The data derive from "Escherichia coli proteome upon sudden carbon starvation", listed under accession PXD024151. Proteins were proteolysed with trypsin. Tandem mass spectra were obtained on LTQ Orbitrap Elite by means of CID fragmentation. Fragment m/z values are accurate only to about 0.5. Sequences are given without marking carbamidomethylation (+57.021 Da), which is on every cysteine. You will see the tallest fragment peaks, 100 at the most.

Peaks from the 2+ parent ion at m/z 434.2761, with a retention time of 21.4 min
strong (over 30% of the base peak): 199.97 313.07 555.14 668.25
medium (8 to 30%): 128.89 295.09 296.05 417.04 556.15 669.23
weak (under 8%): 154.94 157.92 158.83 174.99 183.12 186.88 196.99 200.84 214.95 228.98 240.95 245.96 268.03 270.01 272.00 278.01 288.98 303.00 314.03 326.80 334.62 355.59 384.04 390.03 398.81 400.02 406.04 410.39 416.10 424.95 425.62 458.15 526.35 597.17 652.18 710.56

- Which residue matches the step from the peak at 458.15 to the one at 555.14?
  Measured gap 96.99 versus residue mass 97.05: a match to proline (P).

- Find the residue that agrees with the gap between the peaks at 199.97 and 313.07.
  Here the gap is 113.10, a match for leucine or isoleucine (L/I) with its residue mass of 113.08.

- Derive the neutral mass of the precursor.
  M = (m/z − 1.00728) × 2 = 866.538 Da.

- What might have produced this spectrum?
  AKLPPVSR, secure, 99%

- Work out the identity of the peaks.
  174.99 → y1
199.97 → b2
278.01 → y5(2+)
295.09 → b3-H2O
313.07 → b3
398.81 → y7(2+)
458.15 → y4
555.14 → y5
556.15 → y5 isotope
668.25 → y6
669.23 → y6 isotope

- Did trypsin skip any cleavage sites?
  Uncut after K2; total 1.